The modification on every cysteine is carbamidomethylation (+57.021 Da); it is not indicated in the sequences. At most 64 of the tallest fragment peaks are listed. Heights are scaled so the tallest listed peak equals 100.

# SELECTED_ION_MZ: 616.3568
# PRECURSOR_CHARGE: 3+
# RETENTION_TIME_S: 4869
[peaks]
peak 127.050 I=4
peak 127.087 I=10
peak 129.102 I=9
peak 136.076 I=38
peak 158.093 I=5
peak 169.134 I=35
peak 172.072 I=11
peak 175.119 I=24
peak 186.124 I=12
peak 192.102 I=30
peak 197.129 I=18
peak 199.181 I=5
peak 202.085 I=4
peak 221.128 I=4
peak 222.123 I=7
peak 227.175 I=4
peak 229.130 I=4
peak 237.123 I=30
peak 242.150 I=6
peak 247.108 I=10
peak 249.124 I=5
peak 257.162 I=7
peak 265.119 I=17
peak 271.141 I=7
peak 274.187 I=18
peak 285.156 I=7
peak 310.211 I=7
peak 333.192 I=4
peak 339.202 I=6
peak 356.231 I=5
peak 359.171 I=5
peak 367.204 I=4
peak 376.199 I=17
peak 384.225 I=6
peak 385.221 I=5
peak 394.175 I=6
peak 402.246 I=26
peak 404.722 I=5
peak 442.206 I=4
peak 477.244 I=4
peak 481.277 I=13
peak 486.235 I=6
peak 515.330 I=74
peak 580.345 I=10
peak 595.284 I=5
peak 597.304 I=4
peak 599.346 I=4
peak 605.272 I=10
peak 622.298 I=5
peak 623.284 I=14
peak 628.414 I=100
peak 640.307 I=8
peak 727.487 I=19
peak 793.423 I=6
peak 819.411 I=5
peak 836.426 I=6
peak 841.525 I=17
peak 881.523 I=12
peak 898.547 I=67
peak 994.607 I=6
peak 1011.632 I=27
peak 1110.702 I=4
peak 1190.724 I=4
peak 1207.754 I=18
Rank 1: YTFGK[+43.0058]PVIGNVLLQVR
Assignment confidence: 90%
PTMs: carbamylation on K5
Elemental formula: C86H139N23O22
Mass error: +1.1 ppm
Explained intensity: 84%
Backbone bonds with an ion: 12 of 15
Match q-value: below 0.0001
From protein: Uncharacterized protein (DPMN_108715, A0A9D4K9F4)
Position in protein: 293-308
Neutral mass: 1846.049 Da
Order not shown by the fragments: Y1-T2, F3-K5
Peaks accounted for: imm Y (136.08); y(1)-NH3 (158.09); internal-PV-CO (169.13); internal-GN (172.07); y(1) (175.12); internal-PV (197.13); internal-LL-CO (199.18); internal-TF-CO (221.13); internal-LL (227.18); internal-GK[+43.0058] (229.13); a(2) (237.12); internal-LQ (242.15); b(2)-H2O (247.11); internal-TF (249.12); y(2)-NH3 (257.16); b(2) (265.12); internal-GNV (271.14); y(2) (274.19); internal-IGN (285.16); internal-PVI (310.21); internal-FGK[+43.0058] (376.20); internal-VIGN (384.23); y(3)-NH3 (385.22); b(3)-H2O (394.18); y(3) (402.25); internal-TFGK[+43.0058] (477.24); internal-PVIGN (481.28); y(4) (515.33); internal-PVIGNV (580.35); b(5)-H2O (622.30); b(5)-NH3 (623.28); y(5) (628.41); b(5) (640.31); y(6) (727.49); b(7)-NH3 (819.41); b(7) (836.43); y(7) (841.53); y(8)-NH3 (881.52); y(8) (898.55); y(9)-NH3 (994.61); y(9) (1011.63); y(10) (1110.70); y(11)-NH3 (1190.72); y(11) (1207.75)

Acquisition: Organism of origin: Dreissena polymorpha. The proteins underwent trypsin digestion. Acquisition was done on Q Exactive HF.